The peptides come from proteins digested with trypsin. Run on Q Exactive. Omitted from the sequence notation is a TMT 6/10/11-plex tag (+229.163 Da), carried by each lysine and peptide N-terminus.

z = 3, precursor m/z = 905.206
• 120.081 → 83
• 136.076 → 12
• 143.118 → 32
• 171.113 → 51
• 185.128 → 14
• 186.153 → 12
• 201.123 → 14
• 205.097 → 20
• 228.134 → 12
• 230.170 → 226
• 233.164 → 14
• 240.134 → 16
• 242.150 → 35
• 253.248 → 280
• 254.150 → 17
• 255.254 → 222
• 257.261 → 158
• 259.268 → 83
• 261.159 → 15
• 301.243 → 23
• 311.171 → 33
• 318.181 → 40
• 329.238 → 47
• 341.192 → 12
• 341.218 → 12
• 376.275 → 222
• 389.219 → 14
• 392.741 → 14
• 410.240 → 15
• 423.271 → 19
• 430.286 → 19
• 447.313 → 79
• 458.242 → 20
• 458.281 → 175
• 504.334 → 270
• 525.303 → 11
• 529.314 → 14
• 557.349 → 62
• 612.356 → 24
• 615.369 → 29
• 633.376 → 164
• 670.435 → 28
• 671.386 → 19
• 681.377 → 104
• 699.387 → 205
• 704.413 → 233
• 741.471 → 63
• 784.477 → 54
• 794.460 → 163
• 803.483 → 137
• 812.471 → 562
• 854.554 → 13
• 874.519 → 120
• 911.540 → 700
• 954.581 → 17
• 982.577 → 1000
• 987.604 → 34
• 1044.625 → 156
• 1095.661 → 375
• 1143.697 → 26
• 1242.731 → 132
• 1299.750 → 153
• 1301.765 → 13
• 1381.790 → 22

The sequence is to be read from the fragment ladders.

The neutral mass is 2712.596 Da for the 3+ precursor at m/z 905.206.

y ladder from the C-terminus, baseline water + proton = 19.018:
y1 376.275: +357.257 = K(+229.16)
y2 447.313: +71.038 = A
y3 504.334: +57.021 = G
y4 633.376: +129.042 = E
y5 704.413: +71.037 = A
y6 803.483: +99.070 = V
y7 874.519: +71.036 = A
y8 987.604: +113.085 = L/I
y9 1044.625: +57.021 = G
y10 1143.697: +99.072 = V
y12 1301.765: +158.068 = possibly A + S, or G + T (order not shown)
Remaining mass between the last y ion and MH+: 1411.84 = an unassigned stretch

b ladder, starting at 1.007 for a proton, read from the N-terminus:
b1 329.238: +328.231 = V with the terminal +229.16
b2 458.281: +129.043 = E
b4 612.356: +154.075 = possibly G + P (order not shown)
b5 699.387: +87.031 = S
b6 812.471: +113.084 = L/I
b7 911.540: +99.069 = V
b8 982.577: +71.037 = A
b9 1095.661: +113.084 = L/I
b10 1242.731: +147.070 = F
b11 1299.750: +57.019 = G

The complement of y 1301.765 lies 113.10 from b 1299.750: L/I

Together the steps give VE[154.075 Da]SLVALFGL[158.068 Da]VGLAVAEGAK, with each open stretch written as its mass. L = Leu or Ile.

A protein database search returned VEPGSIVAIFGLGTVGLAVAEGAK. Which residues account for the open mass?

154.075: PG, 154.074 by calculation
158.068: GT, 158.069 by calculation
Whole peptide: calculated 2712.583 Da, measured 2712.596.

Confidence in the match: near certain
Peak labels: Imm-F 120.08, int. VA-CO 143.12, int. VA 171.11, int. AI 185.13, int. SI 201.12, int. FG 205.10, int. GLG 228.13, whole tag 230.17, int. IF-CO 233.16, int. GLA 242.15, int. IF 261.16, a1 301.24, int. IFG 318.18, b1 329.24, int. VGLA 341.22, y1 376.28, int. AIFG 389.22, a2 430.29, y2 447.31, b2 458.28, y3 504.33, int. PGSIVA 525.30, b4 612.36, y4-H2O 615.37, y4 633.38, b5-H2O 681.38, b5 699.39, y5 704.41, a6 784.48, b6-H2O 794.46, y6 803.48, b6 812.47, y7 874.52, b7 911.54, a8 954.58, b8 982.58, y8 987.60, y9 1044.63, b9 1095.66, y10 1143.70, b10 1242.73, b11 1299.75, y12 1301.77